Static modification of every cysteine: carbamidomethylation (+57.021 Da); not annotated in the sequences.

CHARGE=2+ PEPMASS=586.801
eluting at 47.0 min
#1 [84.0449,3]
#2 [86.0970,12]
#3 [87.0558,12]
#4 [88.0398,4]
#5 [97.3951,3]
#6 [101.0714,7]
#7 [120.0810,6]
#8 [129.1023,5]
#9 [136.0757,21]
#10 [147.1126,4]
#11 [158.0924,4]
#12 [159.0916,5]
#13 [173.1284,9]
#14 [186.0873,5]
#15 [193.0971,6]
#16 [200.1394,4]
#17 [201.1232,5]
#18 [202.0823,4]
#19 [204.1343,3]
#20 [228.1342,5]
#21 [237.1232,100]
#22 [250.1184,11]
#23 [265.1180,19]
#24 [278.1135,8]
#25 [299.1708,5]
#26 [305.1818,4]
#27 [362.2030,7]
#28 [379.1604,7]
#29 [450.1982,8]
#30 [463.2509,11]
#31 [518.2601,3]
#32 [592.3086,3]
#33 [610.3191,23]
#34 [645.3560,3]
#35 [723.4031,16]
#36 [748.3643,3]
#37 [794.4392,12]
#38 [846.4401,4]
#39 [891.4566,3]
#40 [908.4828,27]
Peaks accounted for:
86.10	imm(L/I)
87.06	imm(N)
120.08	imm(F)
129.10	y1-18
136.08	imm(Y)
147.11	y1
158.09	NA-28 internal
186.09	NA internal
204.13	y2
237.12	a2
250.12	YN-28 internal
265.12	b2
278.11	YN internal
299.17	NAI internal
305.18	y3
362.20	y4
379.16	b3
450.20	b4
463.25	y5
592.31	y6-18
610.32	y6
723.40	y7
794.44	y8
891.46	y9-17
908.48	y9
Top hit: TYNAIFTGTGK - 99%
Elemental formula: C53H81N13O17; Calculated monoisotopic mass: 1171.5873 Da; Matched intensity: 83%; Cleavages seen: 9 of 10; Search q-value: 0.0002; Source protein: Uncharacterized protein (PLOB_00044706, A0ABN8PKG7); Location: 38-48; Taxon: Porites lobata; Measured neutral mass: 1171.587 Da; Order taken from the database: T1-Y2

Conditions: Taxonomy: Porites lobata. Sample details: material: coral fragment; extract: host S9 post-mitochondrial protein fraction, tryptic digest. The enzyme used for digestion was trypsin. These are HCD spectra acquired on Q Exactive.